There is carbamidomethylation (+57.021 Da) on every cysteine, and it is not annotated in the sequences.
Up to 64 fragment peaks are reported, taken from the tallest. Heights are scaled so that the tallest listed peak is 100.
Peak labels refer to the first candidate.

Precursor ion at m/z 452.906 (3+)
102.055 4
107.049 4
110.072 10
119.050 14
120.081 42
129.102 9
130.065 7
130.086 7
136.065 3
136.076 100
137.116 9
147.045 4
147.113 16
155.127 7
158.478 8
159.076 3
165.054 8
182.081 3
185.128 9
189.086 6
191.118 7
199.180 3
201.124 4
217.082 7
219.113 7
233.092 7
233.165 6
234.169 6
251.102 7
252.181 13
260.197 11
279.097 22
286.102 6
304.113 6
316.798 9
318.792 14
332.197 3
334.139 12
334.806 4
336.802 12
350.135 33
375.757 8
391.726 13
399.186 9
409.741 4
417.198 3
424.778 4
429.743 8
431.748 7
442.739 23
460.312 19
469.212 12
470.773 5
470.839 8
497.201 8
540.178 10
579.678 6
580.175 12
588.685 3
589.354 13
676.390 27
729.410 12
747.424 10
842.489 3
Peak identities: 147.113 = y1, 260.197 = y2, 460.312 = y4, 589.354 = y5, 676.390 = y6, 747.424 = y7, 279.097 = b2, 350.135 = b3, 497.201 = b4, 129.102 = y1-H2O, 130.086 = y1-NH3, 729.410 = y7-H2O, 842.489 = y8-H2O, 251.102 = a2, 159.076 = AS internal, 185.128 = LA internal, 189.086 = SE-CO internal, 191.118 = AF-CO internal, 201.124 = SL internal, 217.082 = SE internal, 219.113 = AF internal, 286.102 = SES-H2O internal, 304.113 = SES internal, 332.197 = AFL internal, 334.139 = DAF internal, 417.198 = SESL internal, 102.055 = E immonium, 120.081 = F immonium, 136.076 = Y immonium
First choice: YDAFLASESLIK
Probability correct: 0.99
Also possible: none found
Mods: none | Molecular formula: C63H97N13O20 | Bonds covered: 9 of 11 | Protein match: Large ribosomal subunit protein uL1 (RPL10A, P62906) | Protein positions: 107-118 | Stretches of unproven order: Y1-D2, S9-L10

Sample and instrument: Organism(s): Homo sapiens. Digestion of the proteins employed trypsin. Method used for fragmentation: HCD.